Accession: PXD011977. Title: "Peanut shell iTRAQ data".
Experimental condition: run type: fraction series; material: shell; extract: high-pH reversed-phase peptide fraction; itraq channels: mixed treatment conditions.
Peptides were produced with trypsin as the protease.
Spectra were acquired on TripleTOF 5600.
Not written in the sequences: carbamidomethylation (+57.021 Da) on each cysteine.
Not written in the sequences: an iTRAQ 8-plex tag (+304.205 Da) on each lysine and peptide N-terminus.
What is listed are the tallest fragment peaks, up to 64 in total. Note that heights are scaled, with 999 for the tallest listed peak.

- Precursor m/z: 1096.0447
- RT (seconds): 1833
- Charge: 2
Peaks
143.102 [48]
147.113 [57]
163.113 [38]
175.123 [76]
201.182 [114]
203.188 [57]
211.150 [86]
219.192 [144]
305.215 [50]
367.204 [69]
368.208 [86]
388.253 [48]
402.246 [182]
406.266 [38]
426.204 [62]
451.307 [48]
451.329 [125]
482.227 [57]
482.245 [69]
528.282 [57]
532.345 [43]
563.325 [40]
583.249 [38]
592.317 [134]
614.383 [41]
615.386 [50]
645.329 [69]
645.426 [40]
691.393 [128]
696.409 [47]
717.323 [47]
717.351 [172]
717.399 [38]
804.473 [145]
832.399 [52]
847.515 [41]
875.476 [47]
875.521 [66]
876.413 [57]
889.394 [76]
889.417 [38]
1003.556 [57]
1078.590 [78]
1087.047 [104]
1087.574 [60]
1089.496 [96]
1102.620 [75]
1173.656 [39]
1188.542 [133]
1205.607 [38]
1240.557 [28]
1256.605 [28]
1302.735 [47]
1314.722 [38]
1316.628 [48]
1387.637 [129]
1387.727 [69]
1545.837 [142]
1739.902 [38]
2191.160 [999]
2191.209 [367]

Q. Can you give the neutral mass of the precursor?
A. 2190.075 Da, which is the difference m/z − 1.00728 multiplied by 2.

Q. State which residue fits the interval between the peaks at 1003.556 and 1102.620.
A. The peaks are 99.064 apart, matching valine (V) with residue mass 99.068.

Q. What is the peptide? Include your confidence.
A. TGEVIAQVAEGDAEDINR, high, 99%

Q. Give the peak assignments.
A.
402.246	y3
717.351	y6
889.394	y8
1089.496	y10
1188.542	y11
1316.628	y12
1387.637	y13
406.266	b1
592.317	b3
691.393	b4
804.473	b5
875.521	b6
1003.556	b7
1102.620	b8
1173.656	b9
1302.735	b10
1545.837	b13
847.515	a6
1087.047	prec-H2O²⁺
305.215	tag ion